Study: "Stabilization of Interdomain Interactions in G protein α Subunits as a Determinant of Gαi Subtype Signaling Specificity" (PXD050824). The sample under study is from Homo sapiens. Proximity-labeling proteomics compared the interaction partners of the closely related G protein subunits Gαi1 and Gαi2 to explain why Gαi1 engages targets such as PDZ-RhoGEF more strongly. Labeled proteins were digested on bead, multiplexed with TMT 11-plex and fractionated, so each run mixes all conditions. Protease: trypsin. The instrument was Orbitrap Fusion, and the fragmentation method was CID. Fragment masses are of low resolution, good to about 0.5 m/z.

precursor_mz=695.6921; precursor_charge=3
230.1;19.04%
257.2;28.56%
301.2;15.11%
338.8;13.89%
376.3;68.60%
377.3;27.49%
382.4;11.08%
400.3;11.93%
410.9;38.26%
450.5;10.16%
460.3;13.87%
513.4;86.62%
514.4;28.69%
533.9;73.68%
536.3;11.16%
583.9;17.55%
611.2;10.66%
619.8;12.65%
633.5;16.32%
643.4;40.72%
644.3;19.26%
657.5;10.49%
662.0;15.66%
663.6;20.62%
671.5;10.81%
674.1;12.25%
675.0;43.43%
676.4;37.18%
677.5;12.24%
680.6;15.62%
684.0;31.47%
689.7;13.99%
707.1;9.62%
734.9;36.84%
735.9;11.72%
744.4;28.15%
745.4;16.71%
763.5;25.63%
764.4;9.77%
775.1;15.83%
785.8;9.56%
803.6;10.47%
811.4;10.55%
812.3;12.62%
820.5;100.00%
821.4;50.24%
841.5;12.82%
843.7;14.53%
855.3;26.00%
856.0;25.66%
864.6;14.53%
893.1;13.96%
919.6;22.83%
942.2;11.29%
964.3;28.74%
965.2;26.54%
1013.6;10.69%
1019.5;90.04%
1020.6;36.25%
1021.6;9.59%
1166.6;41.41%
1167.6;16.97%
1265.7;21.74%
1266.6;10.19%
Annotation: 376.3 = y1, 513.4 = y2, 257.2 = y2++, 676.4 = y3, 338.8 = y3++, 763.5 = y4, 820.5 = y5, 410.9 = y5++, 919.6 = y6, 460.3 = y6++, 533.9 = y7++, 671.5 = y9++, 843.7 = y12++, 893.1 = y13++, 301.2 = b1, 400.3 = b2, 643.4 = b4, 744.4 = b5, 1019.5 = b7, 1166.6 = b8, 583.9 = b8++, 1265.7 = b9, 633.5 = b9++, 662.0 = b10++, 689.7 = p-H2O+++, 514.4 = y2 13C, 644.3 = b4 13C, 677.5 = y3 13C, 764.4 = y4 13C, 821.4 = y5 13C, 1020.6 = b7 13C, 1167.6 = b8 13C, 1266.6 = b9 13C
First choice: [+229.1629]-AVGWTC[+57.0215]DFVGSYHK[+229.1629]
Estimated confidence: 99%
Runners-up: nothing close
Formula: C90[13C]8H143N21[15N]2O25S
Explained intensity: 66%
Bond coverage: 11 of 13
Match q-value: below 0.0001
Residues the ladder does not order: G3-W4, C6-D7